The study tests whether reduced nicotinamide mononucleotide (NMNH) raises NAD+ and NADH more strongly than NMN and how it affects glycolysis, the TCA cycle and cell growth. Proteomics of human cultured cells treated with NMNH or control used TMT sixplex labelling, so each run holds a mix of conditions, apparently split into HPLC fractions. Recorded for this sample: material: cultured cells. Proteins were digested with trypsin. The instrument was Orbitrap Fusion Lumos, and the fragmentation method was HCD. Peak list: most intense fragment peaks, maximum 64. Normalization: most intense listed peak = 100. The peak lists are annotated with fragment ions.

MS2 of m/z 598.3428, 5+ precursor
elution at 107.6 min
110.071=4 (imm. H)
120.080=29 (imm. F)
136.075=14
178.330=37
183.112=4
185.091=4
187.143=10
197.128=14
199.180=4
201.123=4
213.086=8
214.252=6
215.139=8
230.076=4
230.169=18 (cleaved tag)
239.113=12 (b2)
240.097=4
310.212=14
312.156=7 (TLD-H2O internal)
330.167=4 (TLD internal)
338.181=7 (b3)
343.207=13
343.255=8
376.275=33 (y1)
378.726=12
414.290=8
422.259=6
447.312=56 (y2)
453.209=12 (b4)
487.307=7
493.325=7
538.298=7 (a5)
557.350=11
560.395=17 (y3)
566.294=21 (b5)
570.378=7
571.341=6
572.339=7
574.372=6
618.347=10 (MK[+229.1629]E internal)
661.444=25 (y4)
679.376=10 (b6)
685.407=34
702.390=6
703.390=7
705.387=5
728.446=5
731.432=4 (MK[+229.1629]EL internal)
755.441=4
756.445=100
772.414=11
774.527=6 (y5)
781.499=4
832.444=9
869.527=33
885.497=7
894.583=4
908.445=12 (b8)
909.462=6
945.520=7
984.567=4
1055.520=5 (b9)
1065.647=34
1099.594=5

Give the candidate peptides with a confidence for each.
1. THVDILNDFTLDVMK[+229.1629]ELITLAK[+229.1629]: 0.99

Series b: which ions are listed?
b2, b3, b4, b5, b6, b8 and b9.